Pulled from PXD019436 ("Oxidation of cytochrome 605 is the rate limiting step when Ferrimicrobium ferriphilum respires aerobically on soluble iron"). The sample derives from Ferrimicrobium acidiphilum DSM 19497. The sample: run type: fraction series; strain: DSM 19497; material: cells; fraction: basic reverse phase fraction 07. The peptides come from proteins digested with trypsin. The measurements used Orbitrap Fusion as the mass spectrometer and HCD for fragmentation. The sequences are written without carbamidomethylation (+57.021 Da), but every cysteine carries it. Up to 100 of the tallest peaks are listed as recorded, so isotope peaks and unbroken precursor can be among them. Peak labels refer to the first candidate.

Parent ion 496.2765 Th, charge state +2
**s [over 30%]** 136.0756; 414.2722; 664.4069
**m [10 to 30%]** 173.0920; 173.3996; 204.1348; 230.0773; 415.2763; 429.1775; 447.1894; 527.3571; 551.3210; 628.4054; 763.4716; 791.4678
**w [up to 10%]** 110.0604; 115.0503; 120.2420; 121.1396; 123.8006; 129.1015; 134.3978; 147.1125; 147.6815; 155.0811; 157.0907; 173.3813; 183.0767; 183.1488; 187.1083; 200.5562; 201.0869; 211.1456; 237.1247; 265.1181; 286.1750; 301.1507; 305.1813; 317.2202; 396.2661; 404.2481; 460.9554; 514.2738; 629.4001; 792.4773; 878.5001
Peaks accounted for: y_1-H2O = 129.1015, immonium Y = 136.0756, y_1 = 147.1125, a_2 = 173.0920, b_2-H2O = 183.0767, IP-CO internal = 183.1488, y_2-NH3 = 187.1083, b_2 = 201.0869, y_2 = 204.1348, IP internal = 211.1456, YT-CO internal = 237.1247, YT internal = 265.1181, y_3 = 317.2202, y_4 = 414.2722, y_4 isotope = 415.2763, b_4-H2O = 447.1894, y_5 = 527.3571, y_6 = 628.4054, y_7 = 791.4678, y_7 isotope = 792.4773
Best candidate: EAYTIPLGK
ID confidence: very high
Mods: none
Chemical formula: C46H74N10O14
Monoisotopic mass: 990.5386 Da
Error: -0.2 ppm
Explained intensity: 55%
Protein's organism: Ferrimicrobium acidiphilum